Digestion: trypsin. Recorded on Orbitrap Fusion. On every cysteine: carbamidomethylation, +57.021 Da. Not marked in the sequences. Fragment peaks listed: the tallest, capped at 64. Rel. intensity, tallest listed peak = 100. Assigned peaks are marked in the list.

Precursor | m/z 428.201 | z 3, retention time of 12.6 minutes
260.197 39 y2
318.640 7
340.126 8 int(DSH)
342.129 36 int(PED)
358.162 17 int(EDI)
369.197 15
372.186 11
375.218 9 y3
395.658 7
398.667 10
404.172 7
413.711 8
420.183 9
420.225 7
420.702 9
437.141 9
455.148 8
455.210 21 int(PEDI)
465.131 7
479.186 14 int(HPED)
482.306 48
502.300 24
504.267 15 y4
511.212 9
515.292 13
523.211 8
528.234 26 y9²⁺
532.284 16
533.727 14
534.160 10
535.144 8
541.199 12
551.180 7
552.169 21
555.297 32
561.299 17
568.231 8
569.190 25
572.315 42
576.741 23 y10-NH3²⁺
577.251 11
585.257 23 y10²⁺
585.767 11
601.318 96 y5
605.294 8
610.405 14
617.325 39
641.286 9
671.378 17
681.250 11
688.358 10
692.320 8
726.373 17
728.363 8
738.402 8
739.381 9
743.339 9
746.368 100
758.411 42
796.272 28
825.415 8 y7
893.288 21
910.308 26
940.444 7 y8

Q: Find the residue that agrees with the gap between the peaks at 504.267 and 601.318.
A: For a gap of 97.051, the match is proline (P), with residue mass 97.053.

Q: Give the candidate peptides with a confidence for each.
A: LNDDSHPEDIK (99%)

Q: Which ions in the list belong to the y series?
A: y2, y3, y4, y5, y7, y8, y9 and y10.

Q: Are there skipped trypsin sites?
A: None were missed.

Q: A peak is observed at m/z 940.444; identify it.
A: mz=940.444; ion=y8; description=the last 8 residues (DSHPEDIK), charge 1+